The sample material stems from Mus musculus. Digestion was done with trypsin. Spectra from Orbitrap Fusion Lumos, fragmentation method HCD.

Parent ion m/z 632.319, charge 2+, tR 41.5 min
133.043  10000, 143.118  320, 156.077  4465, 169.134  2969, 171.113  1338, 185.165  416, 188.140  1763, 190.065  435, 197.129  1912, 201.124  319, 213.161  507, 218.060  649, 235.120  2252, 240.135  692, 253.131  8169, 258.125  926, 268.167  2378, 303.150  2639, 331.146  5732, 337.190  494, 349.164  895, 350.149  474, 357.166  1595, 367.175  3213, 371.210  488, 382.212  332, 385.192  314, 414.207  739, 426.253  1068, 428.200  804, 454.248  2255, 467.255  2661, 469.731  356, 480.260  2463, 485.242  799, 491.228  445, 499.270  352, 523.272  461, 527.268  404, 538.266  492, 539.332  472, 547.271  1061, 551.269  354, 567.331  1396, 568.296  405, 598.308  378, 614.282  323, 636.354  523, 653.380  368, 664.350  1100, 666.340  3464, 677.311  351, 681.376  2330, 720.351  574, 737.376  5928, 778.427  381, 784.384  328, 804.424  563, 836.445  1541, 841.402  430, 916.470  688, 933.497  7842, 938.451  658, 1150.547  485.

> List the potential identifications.
1. LGC(cam)PVAWINPH - high

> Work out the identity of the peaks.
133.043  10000 immonium C(cam), 143.118  320 a2, 156.077  4465 y1, 169.134  2969 internal-PV-CO, 171.113  1338 b2, 185.165  416 ?, 188.140  1763 ?, 190.065  435 internal-GC(cam)-CO, 197.129  1912 internal-PV, 201.124  319 ?, 213.161  507 ?, 218.060  649 internal-GC(cam), 235.120  2252 y2-H2O, 240.135  692 ?, 253.131  8169 y2, 258.125  926 internal-AW, 268.167  2378 internal-PVA, 303.150  2639 a3, 331.146  5732 b3, 337.190  494 ?, 349.164  895 y3-H2O, 350.149  474 y3-NH3, 357.166  1595 ?, 367.175  3213 y3, 371.210  488 internal-AWI, 382.212  332 ?, 385.192  314 ?, 414.207  739 ?, 426.253  1068 ?, 428.200  804 b4, 454.248  2255 internal-PVAW, 467.255  2661 y8^2, 469.731  356 ?, 480.260  2463 y4, 485.242  799 ?, 491.228  445 ?, 499.270  352 a5, 523.272  461 ?, 527.268  404 b5, 538.266  492 ?, 539.332  472 ?, 547.271  1061 y9^2, 551.269  354 ?, 567.331  1396 internal-PVAWI, 568.296  405 ?, 598.308  378 b6, 614.282  323 ?, 636.354  523 ?, 653.380  368 ?, 664.350  1100 ?, 666.340  3464 y5, 677.311  351 ?, 681.376  2330 internal-PVAWIN, 720.351  574 y6-NH3, 737.376  5928 y6, 778.427  381 ?, 784.384  328 b7, 804.424  563 ?, 836.445  1541 y7, 841.402  430 ?, 916.470  688 y8-NH3, 933.497  7842 y8, 938.451  658 ?, 1150.547  485 y10.